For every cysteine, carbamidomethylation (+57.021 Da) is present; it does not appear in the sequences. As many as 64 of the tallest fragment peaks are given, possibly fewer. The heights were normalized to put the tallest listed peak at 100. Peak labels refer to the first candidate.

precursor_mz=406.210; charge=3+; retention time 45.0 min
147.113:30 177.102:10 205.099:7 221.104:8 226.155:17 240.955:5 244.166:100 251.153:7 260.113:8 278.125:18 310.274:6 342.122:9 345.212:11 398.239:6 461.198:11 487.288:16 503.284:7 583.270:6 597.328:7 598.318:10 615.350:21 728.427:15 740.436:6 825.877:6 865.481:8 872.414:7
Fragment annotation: 147.113 y1 +K, 244.166 y2 +P, 345.212 y3 +T, 487.288 y5 +AA, 615.350 y6 +Q, 728.427 y7 +L, 865.481 y8 +H, 205.099 b2 +FG, 872.414 b8, 226.155 y2-H2O, 398.239 y4-H2O, 597.328 y6-H2O, 598.318 y6-NH3, 177.102 a2, 342.122 int. GM[Oxidation]H
Candidate sequences:
* FGM[Oxidation]HLQAATPK	99%
Modifications: oxidation on M3
Molecular formula: C54H85N15O15S
Theoretical neutral mass: 1215.6070 Da
Source protein: Ornithine transcarbamylase, mitochondrial (Otc, P00481)
Neutral mass: 1215.608 Da
Order not shown by the fragments: F1-G2

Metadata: Taxonomy: Rattus norvegicus. Conditions of this sample: strain: Sprague-Dawley; material: liver; treatment: disulfiram; dose: 100 mg/kg body weight; medium: standard diet; time: 12 weeks. Enzyme used for proteolysis: trypsin. Peptides were fragmented with HCD and the spectra were recorded on Q Exactive.